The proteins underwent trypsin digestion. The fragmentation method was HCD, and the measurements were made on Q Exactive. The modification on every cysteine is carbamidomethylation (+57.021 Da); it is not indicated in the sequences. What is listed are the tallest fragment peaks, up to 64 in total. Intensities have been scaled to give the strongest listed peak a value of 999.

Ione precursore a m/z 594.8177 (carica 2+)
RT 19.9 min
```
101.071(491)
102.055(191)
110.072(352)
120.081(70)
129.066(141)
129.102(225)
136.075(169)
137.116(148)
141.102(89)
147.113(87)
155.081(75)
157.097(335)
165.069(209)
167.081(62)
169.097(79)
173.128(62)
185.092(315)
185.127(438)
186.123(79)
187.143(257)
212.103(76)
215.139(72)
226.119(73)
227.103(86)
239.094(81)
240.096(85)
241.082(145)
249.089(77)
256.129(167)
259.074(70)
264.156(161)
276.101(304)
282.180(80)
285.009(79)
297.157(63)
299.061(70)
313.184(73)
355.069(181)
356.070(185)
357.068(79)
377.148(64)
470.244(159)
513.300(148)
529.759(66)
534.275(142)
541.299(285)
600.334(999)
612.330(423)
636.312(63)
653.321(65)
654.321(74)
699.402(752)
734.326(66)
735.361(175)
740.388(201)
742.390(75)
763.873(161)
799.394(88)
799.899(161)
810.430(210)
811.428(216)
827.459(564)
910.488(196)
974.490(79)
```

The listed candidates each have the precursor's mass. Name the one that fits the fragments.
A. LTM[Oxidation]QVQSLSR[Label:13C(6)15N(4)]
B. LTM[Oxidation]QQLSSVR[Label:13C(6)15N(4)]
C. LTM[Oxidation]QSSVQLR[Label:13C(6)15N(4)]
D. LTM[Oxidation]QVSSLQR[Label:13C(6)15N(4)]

Candidate D.

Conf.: firm
Assigned peaks: y5 = 600.334; y6 = 699.402; y7 = 827.459; immonium Q = 101.071; y1 = 185.127; b6-CH4SO = 612.330; a2 = 187.143; y7-NH3 M+1 = 811.428; y7-NH3 = 810.430; y4 = 513.300; y8 = 974.490; y2 = 313.184; b2 = 215.139; y9-NH3 2+ = 529.759; internal TM[Oxidation]Q = 377.148